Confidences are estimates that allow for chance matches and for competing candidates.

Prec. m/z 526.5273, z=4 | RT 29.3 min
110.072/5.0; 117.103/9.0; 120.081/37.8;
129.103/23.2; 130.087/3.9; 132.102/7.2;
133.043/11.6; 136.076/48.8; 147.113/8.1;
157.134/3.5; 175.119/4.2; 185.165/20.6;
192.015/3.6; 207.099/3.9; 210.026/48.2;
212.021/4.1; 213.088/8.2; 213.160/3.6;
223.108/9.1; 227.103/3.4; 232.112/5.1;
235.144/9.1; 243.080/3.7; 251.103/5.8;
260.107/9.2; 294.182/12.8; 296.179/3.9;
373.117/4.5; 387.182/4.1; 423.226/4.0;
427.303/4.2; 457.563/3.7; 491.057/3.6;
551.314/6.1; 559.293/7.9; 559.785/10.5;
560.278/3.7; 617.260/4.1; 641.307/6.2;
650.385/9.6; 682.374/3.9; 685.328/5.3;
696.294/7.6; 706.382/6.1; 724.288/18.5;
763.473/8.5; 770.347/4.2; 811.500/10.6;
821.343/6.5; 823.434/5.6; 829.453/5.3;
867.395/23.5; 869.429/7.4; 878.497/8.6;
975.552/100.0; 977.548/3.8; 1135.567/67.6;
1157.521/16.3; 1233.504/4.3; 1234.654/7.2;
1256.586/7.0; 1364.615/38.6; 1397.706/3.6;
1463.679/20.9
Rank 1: IKETFSYVC(cam)PDIVKEFK, probability 0.99
Molecular formula: C98H151N21O28S | Monoisotopic mass: 2102.0758 Da | Mass error: +2.0 ppm | Bond coverage: 11 of 16 | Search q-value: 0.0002 | Protein's organism: Acanthamoeba castellanii
Annotated peaks:
- 147.113: y1
- 294.182: y2
- 423.226: y3
- 551.314: y4
- 650.385: y5
- 763.473: y6
- 878.497: y7
- 975.552: y8
- 1135.567: y9
- 1234.654: y10
- 1397.706: y11
- 706.382: b6
- 869.429: b7
- 129.103: y1-H2O
- 130.087: y1-NH3
- 559.293: y9-H2O²⁺
- 559.785: y9-NH3²⁺
- 185.165: internal IV-CO
- 213.088: internal PD
- 213.160: internal IV
- 223.108: internal SY-CO
- 232.112: internal VC(cam)-CO
- 251.103: internal SY
- 260.107: internal VC(cam)
- 373.117: internal C(cam)PD
- 682.374: internal PDIVKE
- 120.081: imm(F)
- 133.043: imm(C(cam))
- 136.076: imm(Y)

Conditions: Sample source (organism): Acanthamoeba castellanii str. Neff. Conditions of this sample: strain: Neff; material: purified mature cyst walls. The sample was digested using trypsin.